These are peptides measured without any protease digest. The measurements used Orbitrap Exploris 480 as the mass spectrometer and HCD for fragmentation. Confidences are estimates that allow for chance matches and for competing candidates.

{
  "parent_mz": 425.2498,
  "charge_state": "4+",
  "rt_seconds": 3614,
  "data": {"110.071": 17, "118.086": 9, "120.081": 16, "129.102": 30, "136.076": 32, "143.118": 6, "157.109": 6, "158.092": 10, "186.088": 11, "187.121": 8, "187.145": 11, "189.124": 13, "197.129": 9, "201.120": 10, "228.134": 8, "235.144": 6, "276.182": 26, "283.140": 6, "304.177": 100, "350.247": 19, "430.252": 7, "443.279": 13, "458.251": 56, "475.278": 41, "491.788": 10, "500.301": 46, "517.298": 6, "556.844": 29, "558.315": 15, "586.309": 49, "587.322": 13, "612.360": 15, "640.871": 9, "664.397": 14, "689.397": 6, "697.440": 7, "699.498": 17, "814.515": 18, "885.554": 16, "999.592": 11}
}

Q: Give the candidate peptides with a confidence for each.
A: RFPGQLNADLRKLAV
Posterior probability: 99%
Alternative assignments: none close

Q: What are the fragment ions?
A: 118.086 is y1, 189.124 is y2, 350.247 is y6^2+, 814.515 is y7, 885.554 is y8, 443.279 is y8^2+, 999.592 is y9, 500.301 is y9^2+, 556.844 is y10^2+, 304.177 is b2, 201.120 is b3^2+, 458.251 is b4, 586.309 is b5, 491.788 is y9-17^2+, 612.360 is y11-17^2+, 640.871 is y12-17^2+, 689.397 is y13-17^2+, 276.182 is a2, 558.315 is a5, 158.092 is int(GQ-28), 186.088 is int(GQ), 228.134 is int(LN), 283.140 is int(PGQ), 120.081 is imm(F)

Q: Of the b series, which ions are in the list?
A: b2, b3, b4 and b5.

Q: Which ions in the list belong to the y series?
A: y1, y2, y6, y7, y8, y9 and y10.

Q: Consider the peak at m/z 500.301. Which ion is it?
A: The ion at m/z 500.301 is y9^2+, corresponding to the last 9 residues (NADLRKLAV), charge 2+.